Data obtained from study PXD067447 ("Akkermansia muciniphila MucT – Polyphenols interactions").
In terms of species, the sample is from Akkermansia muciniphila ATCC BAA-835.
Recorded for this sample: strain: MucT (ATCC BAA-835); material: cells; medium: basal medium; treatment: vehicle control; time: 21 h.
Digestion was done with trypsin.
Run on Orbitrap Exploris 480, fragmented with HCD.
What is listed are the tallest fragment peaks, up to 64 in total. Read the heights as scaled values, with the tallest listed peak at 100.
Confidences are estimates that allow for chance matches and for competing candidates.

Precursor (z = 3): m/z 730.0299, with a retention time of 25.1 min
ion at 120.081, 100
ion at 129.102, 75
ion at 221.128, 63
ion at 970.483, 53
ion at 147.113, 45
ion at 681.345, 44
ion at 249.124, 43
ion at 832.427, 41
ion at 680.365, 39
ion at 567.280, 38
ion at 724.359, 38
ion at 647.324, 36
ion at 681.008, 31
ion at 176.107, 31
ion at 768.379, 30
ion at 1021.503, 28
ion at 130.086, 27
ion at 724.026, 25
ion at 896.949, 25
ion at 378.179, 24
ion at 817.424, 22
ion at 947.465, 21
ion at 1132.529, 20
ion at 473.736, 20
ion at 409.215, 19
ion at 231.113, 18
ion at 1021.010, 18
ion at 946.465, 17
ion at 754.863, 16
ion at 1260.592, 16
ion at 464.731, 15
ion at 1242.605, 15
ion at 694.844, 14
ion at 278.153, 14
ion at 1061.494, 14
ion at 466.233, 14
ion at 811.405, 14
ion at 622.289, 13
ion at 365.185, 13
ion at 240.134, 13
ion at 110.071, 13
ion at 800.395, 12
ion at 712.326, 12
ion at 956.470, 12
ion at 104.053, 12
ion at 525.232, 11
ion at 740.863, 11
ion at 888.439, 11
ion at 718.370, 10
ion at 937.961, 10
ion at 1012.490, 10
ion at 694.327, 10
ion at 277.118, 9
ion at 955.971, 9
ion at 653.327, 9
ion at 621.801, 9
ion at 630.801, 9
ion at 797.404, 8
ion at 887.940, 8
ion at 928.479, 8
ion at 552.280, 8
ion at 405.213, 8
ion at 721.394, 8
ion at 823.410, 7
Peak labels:
104.053	immonium M
110.071	immonium H
120.081	immonium F
129.102	y(1)-H2O
130.086	y(1)-NH3
147.113	y(1)
221.128	a(2)
231.113	b(2)-H2O
249.124	b(2)
277.118	internal FE
278.153	y(2)
365.185	y(3)
378.179	b(3)-H2O
405.213	internal FEK
409.215	y(7)++
464.731	y(8)-H2O++
466.233	y(4)
473.736	y(8)++
525.232	b(4)
552.280	internal FEKF
567.280	y(5)
622.289	y(11)-NH3++
630.801	y(11)++
647.324	y(16)+++
653.327	b(5)
680.365	y(6)
681.008	y(17)+++
681.345	y(17)+++ isotope
694.844	y(12)++
724.026	parent-H2O+++
724.359	parent-NH3+++
754.863	b(12)++
768.379	y(13)++
800.395	b(6)
811.405	b(13)++
817.424	y(7)
832.427	y(14)++
887.940	y(15)-H2O++
888.439	y(15)-NH3++
896.949	y(15)++
946.465	y(8)
955.971	b(16)++
956.470	b(16)++ isotope
970.483	y(16)++
1012.490	b(17)-H2O++
1021.010	y(17)++
1061.494	y(9)
1132.529	y(10)
1242.605	b(10)
1260.592	y(11)
ID: FTFEKFKQADEHLTTSMK
Estimated confidence: almost certain, 99%
Modifications: none
Elemental formula: C99H150N24O30S
Theoretical neutral mass: 2187.0670 Da
Matched intensity: 87%
Backbone bonds with an ion: 17 of 17
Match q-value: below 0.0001
Source protein: Carbamoyl phosphate synthase large chain (carB, B2URJ1)
Measured neutral mass: 2187.068 Da